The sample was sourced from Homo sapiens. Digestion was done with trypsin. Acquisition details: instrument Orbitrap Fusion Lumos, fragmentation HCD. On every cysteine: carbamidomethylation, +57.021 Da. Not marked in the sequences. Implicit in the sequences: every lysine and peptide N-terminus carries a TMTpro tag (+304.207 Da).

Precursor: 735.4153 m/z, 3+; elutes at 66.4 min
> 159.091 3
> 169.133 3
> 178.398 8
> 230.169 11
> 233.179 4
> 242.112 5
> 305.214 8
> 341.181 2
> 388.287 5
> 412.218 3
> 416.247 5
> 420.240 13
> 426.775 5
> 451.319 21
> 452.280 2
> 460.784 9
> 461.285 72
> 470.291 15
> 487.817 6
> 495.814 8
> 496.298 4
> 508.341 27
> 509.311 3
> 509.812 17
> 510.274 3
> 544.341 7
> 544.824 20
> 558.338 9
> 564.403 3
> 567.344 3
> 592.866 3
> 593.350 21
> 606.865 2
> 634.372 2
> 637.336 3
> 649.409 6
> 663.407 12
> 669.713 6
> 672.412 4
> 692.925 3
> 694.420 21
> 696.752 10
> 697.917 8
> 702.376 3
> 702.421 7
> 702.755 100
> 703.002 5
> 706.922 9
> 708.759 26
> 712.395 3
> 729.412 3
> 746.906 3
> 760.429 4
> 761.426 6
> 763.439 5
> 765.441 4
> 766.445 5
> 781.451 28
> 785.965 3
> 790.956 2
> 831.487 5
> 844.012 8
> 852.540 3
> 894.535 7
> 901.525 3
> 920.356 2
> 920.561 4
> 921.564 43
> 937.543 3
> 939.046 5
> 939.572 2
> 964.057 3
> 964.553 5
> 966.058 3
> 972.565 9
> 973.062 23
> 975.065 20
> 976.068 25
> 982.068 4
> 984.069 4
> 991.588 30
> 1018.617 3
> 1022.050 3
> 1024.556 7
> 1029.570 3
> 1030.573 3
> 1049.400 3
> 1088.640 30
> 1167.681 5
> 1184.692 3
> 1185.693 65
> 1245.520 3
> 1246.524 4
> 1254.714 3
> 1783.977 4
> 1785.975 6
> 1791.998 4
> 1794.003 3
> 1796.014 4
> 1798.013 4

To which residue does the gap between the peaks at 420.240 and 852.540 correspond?
A gap of 432.300 fits lysine (K) with a TMTpro tag, residue mass 432.302.

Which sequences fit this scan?
- DKS[+79.9663]PPPLSWGK, probability 99%

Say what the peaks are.
| m/z | ion |
|---|---|
| 159.091 | imm. W |
| 305.214 | whole tag |
| 420.240 | b1 |
| 426.775 | b2^2 |
| 451.319 | y1 |
| 461.285 | b3-H3PO4^2 |
| 496.298 | y6^2 |
| 508.341 | y2 |
| 509.812 | b4-H3PO4^2 |
| 510.274 | b3^2 |
| 544.824 | y7^2 |
| 558.338 | b5-H3PO4^2 |
| 593.350 | y8^2 |
| 606.865 | b6-H3PO4^2 |
| 663.407 | b7-H3PO4^2 |
| 694.420 | y3 |
| 702.755 | p-H3PO4^3 |
| 706.922 | b8-H3PO4^2 |
| 712.395 | b7^2 |
| 729.412 | p-H2O^3 |
| 746.906 | b8-H2O^2 |
| 763.439 | y4-H2O |
| 781.451 | y4 |
| 844.012 | y10-H3PO4^2 |
| 852.540 | b2 |
| 894.535 | y5 |
| 921.564 | b3-H3PO4 |
| 991.588 | y6 |
| 1018.617 | b4-H3PO4 |
| 1088.640 | y7 |
| 1167.681 | y8-H2O |
| 1185.693 | y8 |
| 1254.714 | y9-H3PO4 |

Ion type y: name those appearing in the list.
y1, y2, y3, y4, y5, y6, y7 and y8.

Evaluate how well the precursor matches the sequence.
theoretical_mz=735.4147; error=+0.8 ppm.

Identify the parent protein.
Protein TASOR (TASOR, Q9UK61), residues 1649 to 1659.

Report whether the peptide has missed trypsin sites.
Count: 1. Location: after K2.